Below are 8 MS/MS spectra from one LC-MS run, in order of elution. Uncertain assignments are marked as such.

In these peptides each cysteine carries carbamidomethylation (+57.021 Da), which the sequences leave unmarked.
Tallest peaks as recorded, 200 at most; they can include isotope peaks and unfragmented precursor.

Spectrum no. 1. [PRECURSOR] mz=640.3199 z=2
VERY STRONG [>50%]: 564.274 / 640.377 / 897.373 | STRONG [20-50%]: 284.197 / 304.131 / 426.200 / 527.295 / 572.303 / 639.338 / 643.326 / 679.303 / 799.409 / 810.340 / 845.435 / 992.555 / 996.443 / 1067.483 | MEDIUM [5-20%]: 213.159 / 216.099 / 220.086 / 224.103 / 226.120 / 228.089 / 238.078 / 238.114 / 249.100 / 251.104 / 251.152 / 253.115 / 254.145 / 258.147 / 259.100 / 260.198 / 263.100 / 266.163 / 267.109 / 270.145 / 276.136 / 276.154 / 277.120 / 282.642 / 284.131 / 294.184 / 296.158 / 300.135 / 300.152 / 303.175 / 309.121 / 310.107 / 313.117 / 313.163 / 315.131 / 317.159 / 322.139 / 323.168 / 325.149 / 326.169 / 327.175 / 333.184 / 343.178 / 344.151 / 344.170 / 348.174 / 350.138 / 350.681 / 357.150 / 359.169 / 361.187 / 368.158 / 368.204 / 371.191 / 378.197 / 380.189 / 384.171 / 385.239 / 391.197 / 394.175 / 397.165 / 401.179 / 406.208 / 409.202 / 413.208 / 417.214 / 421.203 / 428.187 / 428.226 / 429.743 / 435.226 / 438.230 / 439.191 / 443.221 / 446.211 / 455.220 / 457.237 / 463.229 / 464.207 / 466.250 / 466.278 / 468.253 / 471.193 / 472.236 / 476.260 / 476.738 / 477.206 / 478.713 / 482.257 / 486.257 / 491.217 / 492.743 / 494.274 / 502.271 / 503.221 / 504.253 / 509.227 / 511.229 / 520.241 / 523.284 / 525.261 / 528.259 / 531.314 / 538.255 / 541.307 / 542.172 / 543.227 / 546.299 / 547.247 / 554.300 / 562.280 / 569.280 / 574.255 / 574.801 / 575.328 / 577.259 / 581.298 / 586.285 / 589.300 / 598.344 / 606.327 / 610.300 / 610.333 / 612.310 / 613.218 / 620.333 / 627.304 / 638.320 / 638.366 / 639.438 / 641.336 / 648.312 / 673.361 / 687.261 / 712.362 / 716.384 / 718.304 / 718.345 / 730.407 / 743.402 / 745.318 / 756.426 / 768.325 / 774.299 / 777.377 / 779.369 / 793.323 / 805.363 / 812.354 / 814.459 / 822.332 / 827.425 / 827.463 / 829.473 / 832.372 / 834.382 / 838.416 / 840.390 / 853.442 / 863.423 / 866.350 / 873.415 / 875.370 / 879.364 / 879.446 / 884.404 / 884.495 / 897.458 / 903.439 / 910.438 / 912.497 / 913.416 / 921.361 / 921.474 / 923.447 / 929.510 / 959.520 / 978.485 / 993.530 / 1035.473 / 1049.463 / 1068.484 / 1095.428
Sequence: VIAVSMDTGGSSR
Est. probability: 0.99
Other candidates: none in contention
Chemical formula: C51H90N16O20S | Bonds covered: 8 of 12
Peak annotations: 213.159 [b2], 216.099 [TGG internal], 258.147 [AVS internal], 282.642 [y6++], 284.197 [b3], 397.165 [y8-NH3++], 406.208 [y4], 463.229 [y5], 547.247 [y6-NH3], 564.274 [y6], 679.303 [y7], 793.323 [y8-NH3], 799.409 [b8-H2O], 810.340 [y8], 879.364 [y9-H2O], 897.373 [y9], 996.443 [y10], 1049.463 [y11-H2O], 1067.483 [y11], 1068.484 [y11 iso1]

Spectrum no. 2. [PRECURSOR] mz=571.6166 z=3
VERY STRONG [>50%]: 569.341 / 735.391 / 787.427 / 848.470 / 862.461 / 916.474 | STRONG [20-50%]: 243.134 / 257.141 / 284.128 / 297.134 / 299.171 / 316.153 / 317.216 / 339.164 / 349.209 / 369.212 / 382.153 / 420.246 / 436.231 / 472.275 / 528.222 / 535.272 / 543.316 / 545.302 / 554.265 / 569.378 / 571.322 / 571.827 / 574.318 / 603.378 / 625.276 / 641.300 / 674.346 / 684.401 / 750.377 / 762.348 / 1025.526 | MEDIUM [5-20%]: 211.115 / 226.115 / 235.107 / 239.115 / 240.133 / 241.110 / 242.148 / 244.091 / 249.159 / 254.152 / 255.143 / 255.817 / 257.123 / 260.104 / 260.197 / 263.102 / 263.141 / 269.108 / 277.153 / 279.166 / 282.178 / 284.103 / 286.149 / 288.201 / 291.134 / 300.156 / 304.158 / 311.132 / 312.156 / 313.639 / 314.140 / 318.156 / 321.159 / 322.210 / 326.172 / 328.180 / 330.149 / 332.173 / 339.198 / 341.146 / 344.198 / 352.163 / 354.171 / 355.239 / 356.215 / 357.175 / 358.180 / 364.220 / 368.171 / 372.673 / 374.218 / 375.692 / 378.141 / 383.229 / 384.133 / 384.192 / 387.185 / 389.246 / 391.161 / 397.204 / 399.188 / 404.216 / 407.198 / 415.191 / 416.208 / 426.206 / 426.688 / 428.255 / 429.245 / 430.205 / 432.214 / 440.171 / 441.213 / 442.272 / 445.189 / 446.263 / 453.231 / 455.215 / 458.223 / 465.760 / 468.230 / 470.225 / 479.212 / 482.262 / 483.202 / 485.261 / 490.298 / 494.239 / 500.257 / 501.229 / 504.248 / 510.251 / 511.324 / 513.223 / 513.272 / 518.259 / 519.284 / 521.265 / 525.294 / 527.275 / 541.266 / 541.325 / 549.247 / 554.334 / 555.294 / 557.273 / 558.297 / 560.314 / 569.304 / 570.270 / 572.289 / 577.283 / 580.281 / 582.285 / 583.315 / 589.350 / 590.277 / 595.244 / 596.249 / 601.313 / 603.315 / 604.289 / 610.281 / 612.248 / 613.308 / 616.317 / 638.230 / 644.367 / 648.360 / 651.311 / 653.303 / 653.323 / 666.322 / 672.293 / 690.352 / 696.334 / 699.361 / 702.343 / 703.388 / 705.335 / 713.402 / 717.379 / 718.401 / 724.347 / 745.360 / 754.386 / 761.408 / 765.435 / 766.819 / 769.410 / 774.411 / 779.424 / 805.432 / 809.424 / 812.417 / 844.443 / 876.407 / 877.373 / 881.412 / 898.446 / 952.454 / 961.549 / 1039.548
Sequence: AAVMHDVLDAM[Oxidation]PEGIK
Est. probability: 0.90
Other candidates: none in contention
Chemical formula: C73H121N19O24S2 | Bonds covered: 10 of 15
Peak annotations: 242.148 [b3], 260.197 [y2], 317.216 [y3], 428.255 [y4-H2O], 446.263 [y4], 510.251 [b5], 543.316 [y5], 625.276 [b6], 690.352 [y6], 724.347 [b7], 812.417 [y8-CH4SO], 952.454 [b9]

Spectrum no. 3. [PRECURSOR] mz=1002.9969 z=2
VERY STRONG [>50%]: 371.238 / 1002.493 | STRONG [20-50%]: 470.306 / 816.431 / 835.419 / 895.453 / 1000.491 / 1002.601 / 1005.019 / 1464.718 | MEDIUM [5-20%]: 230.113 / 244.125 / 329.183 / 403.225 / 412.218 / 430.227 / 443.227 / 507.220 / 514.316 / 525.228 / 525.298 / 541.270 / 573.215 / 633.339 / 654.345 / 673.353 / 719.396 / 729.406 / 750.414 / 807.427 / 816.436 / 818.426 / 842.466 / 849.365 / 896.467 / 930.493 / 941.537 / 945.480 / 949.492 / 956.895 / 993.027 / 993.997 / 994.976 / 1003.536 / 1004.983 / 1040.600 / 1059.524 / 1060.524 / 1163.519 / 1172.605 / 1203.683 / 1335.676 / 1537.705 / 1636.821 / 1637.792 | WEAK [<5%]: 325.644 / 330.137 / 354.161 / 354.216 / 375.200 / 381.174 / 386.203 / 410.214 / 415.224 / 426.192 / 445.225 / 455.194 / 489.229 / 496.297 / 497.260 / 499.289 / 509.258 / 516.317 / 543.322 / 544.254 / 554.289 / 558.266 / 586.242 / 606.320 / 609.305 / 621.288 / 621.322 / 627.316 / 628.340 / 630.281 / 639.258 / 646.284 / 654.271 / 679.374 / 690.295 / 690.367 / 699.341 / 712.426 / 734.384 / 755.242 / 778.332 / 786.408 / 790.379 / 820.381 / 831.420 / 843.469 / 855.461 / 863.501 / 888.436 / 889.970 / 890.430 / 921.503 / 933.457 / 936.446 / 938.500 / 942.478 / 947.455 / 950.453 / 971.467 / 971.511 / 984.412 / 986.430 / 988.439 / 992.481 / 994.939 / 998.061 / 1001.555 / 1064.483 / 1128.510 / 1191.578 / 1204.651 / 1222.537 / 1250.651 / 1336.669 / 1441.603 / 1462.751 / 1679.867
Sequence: GGTPTESGDYVVTLDQIPR
Est. probability: 0.90
Other candidates: none in contention
Chemical formula: C86H137N23O32 | Bonds covered: 8 of 18
Peak annotations: 525.228 [b6-H2O], 628.340 [y5], 630.281 [b7], 842.466 [y7], 843.469 [y7 iso1], 895.453 [y16++], 941.537 [y8], 993.997 [parent-H2O++], 1040.600 [y9], 1163.519 [b12], 1203.683 [y10], 1462.751 [y13]

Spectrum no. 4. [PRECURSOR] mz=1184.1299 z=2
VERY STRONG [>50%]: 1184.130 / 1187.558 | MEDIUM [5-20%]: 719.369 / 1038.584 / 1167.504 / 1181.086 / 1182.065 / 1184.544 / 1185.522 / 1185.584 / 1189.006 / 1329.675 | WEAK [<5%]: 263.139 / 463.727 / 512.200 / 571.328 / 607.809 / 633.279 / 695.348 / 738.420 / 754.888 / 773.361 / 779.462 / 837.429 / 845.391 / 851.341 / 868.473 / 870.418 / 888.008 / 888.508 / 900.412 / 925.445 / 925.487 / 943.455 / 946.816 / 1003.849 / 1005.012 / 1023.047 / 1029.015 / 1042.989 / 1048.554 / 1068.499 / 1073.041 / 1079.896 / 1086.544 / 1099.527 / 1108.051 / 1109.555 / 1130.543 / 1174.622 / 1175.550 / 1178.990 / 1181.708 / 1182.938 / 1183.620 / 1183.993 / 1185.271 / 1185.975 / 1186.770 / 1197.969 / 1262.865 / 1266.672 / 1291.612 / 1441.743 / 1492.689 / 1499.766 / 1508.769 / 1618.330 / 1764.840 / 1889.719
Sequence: TAVPEGSLIGIPGSNQGSNNLTLK
Est. probability: 0.60
Other candidates: none in contention
Peak annotations: 607.809 [y12-H2O++], 868.473 [b9], 925.487 [b10], 1038.584 [b11], 1048.554 [y21++], 1174.622 [b13-H2O], 1184.130 [parent++], 1329.675 [y13], 1499.766 [y15]

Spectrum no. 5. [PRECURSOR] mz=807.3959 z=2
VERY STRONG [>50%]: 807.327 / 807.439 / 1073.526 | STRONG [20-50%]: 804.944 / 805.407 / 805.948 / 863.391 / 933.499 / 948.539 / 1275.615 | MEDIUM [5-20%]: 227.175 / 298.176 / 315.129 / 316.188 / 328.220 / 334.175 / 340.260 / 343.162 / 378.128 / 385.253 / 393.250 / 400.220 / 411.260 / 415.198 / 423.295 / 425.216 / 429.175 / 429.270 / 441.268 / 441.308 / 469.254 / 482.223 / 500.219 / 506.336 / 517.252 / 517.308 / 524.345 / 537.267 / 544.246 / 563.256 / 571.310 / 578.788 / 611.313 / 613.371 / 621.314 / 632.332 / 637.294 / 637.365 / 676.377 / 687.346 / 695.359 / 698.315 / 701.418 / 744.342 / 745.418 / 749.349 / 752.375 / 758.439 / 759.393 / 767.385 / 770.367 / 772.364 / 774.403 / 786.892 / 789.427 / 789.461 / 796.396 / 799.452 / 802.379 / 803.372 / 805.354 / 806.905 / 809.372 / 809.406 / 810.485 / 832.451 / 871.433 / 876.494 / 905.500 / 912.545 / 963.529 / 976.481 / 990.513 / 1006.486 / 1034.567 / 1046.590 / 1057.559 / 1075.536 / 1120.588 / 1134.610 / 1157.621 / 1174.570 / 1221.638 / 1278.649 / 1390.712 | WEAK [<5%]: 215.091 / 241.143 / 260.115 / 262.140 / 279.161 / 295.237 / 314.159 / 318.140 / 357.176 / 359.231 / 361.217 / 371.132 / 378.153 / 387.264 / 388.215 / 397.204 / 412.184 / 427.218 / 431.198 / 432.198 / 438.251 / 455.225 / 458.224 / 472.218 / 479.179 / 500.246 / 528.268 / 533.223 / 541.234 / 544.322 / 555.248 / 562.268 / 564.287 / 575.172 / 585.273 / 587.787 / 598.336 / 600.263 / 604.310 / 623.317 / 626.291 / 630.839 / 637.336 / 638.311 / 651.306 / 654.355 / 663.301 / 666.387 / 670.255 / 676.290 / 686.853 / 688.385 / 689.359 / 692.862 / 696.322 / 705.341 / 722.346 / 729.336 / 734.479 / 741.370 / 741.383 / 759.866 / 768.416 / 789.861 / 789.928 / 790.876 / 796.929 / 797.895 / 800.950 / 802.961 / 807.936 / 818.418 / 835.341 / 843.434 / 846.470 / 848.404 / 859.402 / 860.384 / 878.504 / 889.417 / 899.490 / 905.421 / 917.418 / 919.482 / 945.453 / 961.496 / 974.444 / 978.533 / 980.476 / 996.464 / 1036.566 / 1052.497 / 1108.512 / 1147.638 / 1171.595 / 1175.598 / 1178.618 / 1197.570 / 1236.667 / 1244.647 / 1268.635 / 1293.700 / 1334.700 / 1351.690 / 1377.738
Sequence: FDDTTASSISGFPLR
Est. probability: 0.90
Other candidates: none in contention
Chemical formula: C71H108N18O25 | Bonds covered: 9 of 14
Peak annotations: 378.128 [b3], 385.253 [y3], 479.179 [b4], 676.377 [y6], 789.461 [y7], 876.494 [y8], 963.529 [y9], 1034.567 [y10], 1236.667 [y12], 1351.690 [y13]
Probable second peptide in the scan: LLLTTPLPEPDSYR [z=2] - 227.175 [b2], 340.260 [b3], 425.216 [y3], 441.308 [b4], 637.294 [y5], 863.391 [y7], 1073.526 [y9], 1174.570 [y10], 1275.615 [y11]

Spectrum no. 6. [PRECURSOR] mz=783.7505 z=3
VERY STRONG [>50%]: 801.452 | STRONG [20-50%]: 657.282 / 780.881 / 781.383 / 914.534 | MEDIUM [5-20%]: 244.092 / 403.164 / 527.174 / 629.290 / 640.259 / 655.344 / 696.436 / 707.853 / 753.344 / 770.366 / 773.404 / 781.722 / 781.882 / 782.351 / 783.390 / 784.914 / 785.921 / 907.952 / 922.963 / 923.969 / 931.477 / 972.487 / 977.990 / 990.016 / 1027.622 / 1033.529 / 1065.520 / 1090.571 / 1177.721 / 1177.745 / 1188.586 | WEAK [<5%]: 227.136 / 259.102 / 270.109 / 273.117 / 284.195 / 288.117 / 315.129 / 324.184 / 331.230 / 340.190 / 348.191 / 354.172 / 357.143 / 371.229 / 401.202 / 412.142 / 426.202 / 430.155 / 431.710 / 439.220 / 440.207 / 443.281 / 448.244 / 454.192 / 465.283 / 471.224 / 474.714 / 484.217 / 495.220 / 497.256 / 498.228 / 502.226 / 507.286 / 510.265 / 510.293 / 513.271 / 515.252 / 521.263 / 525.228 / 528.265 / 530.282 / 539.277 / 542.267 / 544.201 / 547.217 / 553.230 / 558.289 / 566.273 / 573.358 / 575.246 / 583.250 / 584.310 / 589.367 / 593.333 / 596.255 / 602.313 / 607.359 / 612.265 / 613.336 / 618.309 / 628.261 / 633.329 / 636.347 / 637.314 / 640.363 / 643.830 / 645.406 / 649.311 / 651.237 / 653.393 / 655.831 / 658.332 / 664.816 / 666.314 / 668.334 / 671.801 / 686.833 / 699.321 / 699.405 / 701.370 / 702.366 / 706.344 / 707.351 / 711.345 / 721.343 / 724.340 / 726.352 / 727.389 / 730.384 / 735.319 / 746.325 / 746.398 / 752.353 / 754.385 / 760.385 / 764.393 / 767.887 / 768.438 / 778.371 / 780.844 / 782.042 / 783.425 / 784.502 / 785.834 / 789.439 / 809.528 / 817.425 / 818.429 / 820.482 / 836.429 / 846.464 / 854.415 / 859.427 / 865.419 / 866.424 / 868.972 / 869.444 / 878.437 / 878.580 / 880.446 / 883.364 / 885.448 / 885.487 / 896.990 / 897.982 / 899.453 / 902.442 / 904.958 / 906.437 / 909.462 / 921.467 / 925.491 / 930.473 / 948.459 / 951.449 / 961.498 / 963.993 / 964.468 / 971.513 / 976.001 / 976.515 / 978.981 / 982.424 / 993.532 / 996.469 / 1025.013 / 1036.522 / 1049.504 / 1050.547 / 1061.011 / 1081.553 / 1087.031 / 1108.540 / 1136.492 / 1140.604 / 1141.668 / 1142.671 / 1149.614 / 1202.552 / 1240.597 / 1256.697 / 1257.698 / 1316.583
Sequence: GILSGETSIQLTLQFLYSHNK
Est. probability: 0.90
Other candidates: none in contention
Chemical formula: C106H169N27O33 | Bonds covered: 8 of 20
Peak annotations: 284.195 [b3], 371.229 [b4], 539.277 [b6-H2O], 658.332 [b7], 746.398 [y12++], 846.464 [y14++], 896.990 [y15++], 961.498 [y16++], 990.016 [y17++], 1025.013 [y18-NH3++], 1033.529 [y18++], 1036.522 [y8], 1081.553 [y19-NH3++], 1149.614 [y9]

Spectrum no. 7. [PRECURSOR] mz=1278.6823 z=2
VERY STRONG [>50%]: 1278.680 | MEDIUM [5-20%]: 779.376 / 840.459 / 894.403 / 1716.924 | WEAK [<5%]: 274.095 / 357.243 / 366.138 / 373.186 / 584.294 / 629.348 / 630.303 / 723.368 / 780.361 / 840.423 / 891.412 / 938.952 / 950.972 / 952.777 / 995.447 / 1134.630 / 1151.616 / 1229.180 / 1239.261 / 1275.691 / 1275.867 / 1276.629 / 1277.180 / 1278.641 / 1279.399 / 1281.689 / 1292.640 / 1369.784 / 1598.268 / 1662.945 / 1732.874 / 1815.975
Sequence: NPEISSLVPTLLLALTDPNEYTR
Est. probability: 0.90
Other candidates: none in contention
Chemical formula: C114H186N28O38 | Bonds covered: 7 of 22
Peak annotations: 723.368 [b7-H2O], 779.376 [y6], 840.459 [b8], 894.403 [y7], 995.447 [y8], 1134.630 [b11-NH3], 1151.616 [b11], 1278.680 [parent++], 1292.640 [y11], 1662.945 [b16], 1716.924 [y15], 1815.975 [y16]

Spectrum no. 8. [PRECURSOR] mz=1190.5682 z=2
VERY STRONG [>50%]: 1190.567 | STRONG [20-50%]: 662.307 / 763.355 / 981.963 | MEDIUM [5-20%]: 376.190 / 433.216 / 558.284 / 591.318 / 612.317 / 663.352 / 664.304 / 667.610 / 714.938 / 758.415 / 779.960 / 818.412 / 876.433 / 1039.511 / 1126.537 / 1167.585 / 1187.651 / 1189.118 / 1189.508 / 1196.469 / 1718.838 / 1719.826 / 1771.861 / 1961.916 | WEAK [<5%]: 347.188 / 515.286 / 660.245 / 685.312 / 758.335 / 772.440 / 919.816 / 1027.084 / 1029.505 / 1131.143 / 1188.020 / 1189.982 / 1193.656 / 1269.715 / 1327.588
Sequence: ASFLPFFDELSSYLTPM[Oxidation]WGR
Est. probability: 0.90
Other candidates: none in contention
Chemical formula: C113H158N24O31S | Bonds covered: 8 of 19
Peak annotations: 662.307 [y5], 663.352 [b6], 763.355 [y6], 876.433 [y7], 1029.505 [y17-NH3++], 1039.511 [y8], 1126.537 [y9], 1167.585 [b10], 1190.567 [parent++], 1718.838 [b15], 1961.916 [y16]

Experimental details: Sample source (organism): Arabidopsis thaliana. Sample conditions: extract: IgG bead affinity purification, in-gel tryptic digest. Proteins were subjected to digestion with trypsin. The instrument was maXis.